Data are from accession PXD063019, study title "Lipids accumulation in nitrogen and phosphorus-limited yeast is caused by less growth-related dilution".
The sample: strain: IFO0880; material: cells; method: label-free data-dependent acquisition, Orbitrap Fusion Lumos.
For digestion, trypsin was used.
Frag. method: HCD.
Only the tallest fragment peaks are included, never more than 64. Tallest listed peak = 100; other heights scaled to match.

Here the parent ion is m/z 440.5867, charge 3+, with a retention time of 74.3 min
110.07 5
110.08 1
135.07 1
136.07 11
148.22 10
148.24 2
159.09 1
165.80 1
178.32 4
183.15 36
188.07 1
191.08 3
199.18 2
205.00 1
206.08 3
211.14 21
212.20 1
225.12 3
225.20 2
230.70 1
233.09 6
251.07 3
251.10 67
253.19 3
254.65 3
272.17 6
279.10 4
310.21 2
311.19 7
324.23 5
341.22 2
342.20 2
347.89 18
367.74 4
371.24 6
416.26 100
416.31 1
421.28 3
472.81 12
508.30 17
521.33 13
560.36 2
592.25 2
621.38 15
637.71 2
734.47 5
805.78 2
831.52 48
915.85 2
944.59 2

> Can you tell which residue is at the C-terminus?
Arginine (R).

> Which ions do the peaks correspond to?
272.17 y2, 371.24 y3, 508.30 y4, 254.65 y4++, 621.38 y5, 311.19 y5++, 734.47 y6, 367.74 y6++, 831.52 y7, 416.26 y7++, 944.59 y8, 472.81 y8++, 521.33 y9++, 347.89 y9+++, 279.10 b2, 251.10 a2, 183.15 int. PL-CO, 211.14 int. PL, 324.23 int. LPL, 110.07 imm H, 136.07 imm Y

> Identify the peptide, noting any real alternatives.
DYPLPLLHVPR 99%